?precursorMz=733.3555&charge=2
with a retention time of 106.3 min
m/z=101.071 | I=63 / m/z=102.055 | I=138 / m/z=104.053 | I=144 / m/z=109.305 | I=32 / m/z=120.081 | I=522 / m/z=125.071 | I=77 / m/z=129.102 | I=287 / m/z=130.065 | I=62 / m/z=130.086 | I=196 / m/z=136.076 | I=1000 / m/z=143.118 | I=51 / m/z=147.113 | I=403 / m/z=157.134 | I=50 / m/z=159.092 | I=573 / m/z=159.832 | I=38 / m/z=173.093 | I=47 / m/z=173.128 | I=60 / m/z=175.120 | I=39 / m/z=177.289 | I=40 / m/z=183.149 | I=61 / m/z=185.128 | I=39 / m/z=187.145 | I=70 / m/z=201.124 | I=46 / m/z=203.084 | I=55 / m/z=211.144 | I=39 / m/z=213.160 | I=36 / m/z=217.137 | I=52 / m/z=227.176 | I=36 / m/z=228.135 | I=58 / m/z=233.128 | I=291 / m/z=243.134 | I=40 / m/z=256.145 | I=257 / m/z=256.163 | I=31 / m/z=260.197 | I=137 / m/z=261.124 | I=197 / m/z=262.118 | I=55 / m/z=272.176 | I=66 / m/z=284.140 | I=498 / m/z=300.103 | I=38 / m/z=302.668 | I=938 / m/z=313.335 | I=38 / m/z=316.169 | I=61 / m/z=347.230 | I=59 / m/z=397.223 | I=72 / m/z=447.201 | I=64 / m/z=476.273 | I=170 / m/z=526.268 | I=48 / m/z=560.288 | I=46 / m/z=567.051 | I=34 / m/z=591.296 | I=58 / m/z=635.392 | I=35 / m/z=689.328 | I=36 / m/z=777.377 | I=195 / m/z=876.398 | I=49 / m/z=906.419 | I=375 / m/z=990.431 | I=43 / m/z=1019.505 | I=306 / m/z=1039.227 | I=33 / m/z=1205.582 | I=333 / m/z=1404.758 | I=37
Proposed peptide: YPWLEWDESLK
Confidence in the match: near certain, 99%
Modified residues: none
Theoretical neutral mass: 1464.6925 Da
Mass error: +2.7 ppm
Measured neutral mass: 1464.696 Da
Order not shown by the fragments: Y1-P2
Labelled peaks: imm. Y (136.076), imm. W (159.092), int PW (284.140), y1 (147.113), y7 (906.419), y9 (1205.582), y8 (1019.505), a2 (233.128), y1-H2O (129.102), int PW-CO (256.145), b2 (261.124), y1-NH3 (130.086), y6 (777.377), y4 (476.273), imm. E (102.055), y2 (260.197), int PWL (397.223), b3 (447.201), int SL-CO (173.128), y3 (347.230), y5 (591.296), int PWLE (526.268), int SL (201.124), b4 (560.288), b7 (990.431), int LE (243.134), b5 (689.328)

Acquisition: Conditions of this sample: organism: mouse gut metagenome; material: faeces. Enzymatic digestion was performed using trypsin. For these measurements the instrument was Q Exactive HF and fragmentation was done by HCD.